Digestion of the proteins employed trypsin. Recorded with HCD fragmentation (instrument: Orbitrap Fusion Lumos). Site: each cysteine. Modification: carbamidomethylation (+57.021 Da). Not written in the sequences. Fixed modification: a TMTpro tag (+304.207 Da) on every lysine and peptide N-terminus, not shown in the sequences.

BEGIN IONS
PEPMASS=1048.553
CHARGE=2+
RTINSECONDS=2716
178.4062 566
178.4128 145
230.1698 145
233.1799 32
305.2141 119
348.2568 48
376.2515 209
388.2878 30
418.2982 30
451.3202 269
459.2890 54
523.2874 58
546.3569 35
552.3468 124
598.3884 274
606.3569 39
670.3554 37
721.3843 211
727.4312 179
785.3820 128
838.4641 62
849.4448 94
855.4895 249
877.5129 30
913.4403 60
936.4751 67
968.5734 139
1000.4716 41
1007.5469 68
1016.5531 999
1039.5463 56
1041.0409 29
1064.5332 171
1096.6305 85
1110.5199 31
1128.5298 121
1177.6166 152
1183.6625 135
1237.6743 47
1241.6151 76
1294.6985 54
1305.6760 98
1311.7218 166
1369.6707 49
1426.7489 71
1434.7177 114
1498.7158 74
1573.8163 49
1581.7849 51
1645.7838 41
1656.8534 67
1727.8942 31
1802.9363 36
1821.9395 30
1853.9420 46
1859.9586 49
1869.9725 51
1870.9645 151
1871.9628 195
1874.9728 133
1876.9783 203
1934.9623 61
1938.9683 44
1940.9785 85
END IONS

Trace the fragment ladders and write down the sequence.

The precursor ion at m/z 1048.553 carries charge 2+, so its neutral mass is 2095.091 Da.

y series | from C-terminus | start H2O + H+ (19.018):
y1 451.3202: +432.3024 = K(+304.21)
y2 598.3884: +147.0682 = F
y3 727.4312: +129.0428 = E
y4 855.4895: +128.0583 = Q
y5 968.5734: +113.0839 = L/I
y6 1096.6305: +128.0571 = Q
y7 1183.6625: +87.0320 = S
y8 1311.7218: +128.0593 = Q
y9 1426.7489: +115.0271 = D
y10 1573.8163: +147.0674 = F
Remainder from the last y ion to MH+: 522.28 = a gap that could be A + M(+15.99), or M + S, after taking off the terminal +304.21

Starting from a proton (1.007), the b series reads from the N-terminus:
b1 376.2515: +375.2442 = A with the terminal +304.21
b2 523.2874: +147.0359 = M(+15.99)
b3 670.3554: +147.0680 = F
b4 785.3820: +115.0266 = D
b5 913.4403: +128.0583 = Q
b6 1000.4716: +87.0313 = S
b7 1128.5298: +128.0582 = Q
b8 1241.6151: +113.0853 = L/I
b9 1369.6707: +128.0556 = Q
b10 1498.7158: +129.0451 = E
b11 1645.7838: +147.0680 = F
How far from the last b ion to MH+ minus water? 432.30 = K(+304.21)

The matched peptide is AM(ox)FDQSQIQEFK, calculated mass 2095.091 Da. Caveat: nothing in these steps tells L from I.

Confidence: very strong
Annotation: cleaved tag at 305.2141, a1 at 348.2568, b1 at 376.2515, y1 at 451.3202, b2-CH4SO at 459.2890, b2 at 523.2874, y2 at 598.3884, b3-CH4SO at 606.3569, b3 at 670.3554, b4-CH4SO at 721.3843, y3 at 727.4312, b4 at 785.3820, y4-NH3 at 838.4641, b5-CH4SO at 849.4448, y4 at 855.4895, b5 at 913.4403, b6-CH4SO at 936.4751, y5 at 968.5734, b6 at 1000.4716, p-CH4SO^2 at 1016.5531, p-H2O^2 at 1039.5463, b7-CH4SO at 1064.5332, y6 at 1096.6305, b7-H2O at 1110.5199, b7 at 1128.5298, b8-CH4SO at 1177.6166, y7 at 1183.6625, b8 at 1241.6151, y8-NH3 at 1294.6985, b9-CH4SO at 1305.6760, y8 at 1311.7218, b9 at 1369.6707, y9 at 1426.7489, b10-CH4SO at 1434.7177, b10 at 1498.7158, y10 at 1573.8163, b11-CH4SO at 1581.7849, b11 at 1645.7838, y11-CH4SO at 1656.8534